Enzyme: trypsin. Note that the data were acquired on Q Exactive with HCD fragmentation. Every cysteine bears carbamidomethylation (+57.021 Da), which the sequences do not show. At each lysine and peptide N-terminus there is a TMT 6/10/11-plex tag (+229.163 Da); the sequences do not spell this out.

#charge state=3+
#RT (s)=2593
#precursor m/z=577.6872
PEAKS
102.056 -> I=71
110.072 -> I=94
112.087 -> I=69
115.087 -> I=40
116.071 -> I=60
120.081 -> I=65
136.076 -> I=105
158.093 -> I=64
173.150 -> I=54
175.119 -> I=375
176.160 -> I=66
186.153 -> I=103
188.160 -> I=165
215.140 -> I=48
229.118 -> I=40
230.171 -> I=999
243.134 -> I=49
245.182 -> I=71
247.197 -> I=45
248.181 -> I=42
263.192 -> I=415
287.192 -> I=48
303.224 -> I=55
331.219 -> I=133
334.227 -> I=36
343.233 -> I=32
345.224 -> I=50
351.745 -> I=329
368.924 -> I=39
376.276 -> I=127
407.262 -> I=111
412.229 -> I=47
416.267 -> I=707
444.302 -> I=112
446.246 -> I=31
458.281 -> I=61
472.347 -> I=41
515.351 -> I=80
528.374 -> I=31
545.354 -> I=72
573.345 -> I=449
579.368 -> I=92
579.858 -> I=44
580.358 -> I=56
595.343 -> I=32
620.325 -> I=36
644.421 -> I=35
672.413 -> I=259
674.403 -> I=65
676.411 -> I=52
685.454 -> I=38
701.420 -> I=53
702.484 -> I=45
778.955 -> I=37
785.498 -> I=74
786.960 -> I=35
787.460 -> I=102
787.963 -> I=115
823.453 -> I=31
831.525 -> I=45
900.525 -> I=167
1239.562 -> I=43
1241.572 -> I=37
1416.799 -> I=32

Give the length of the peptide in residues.
Its length is 11 residues.

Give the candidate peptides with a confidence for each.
{"TLEVIDEGLKR": "very strong"}

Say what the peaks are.
175.119 (y1); 702.484 (y4); 351.745 (y4++); 831.525 (y5); 416.267 (y5++); 579.858 (y8++); 331.219 (b1); 444.302 (b2); 573.345 (b3); 672.413 (b4); 785.498 (b5); 900.525 (b6); 158.093 (y1-NH3); 515.351 (y2-NH3); 685.454 (y4-NH3); 343.233 (y4-NH3++); 407.262 (y5-H2O++); 303.224 (a1); 545.354 (a3); 644.421 (a4); 215.140 (int LE-CO); 229.118 (int EV); 243.134 (int LE); 528.374 (int GLK); 102.056 (imm E); 112.087 (imm R-NH3); 230.171 (tag ion); 580.358 (y8++ isotope)

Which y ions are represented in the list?
y1, y4, y5 and y8.

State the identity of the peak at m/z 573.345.
What appears at m/z 573.345 is b3, namely the first 3 residues (TLE), charge 1+.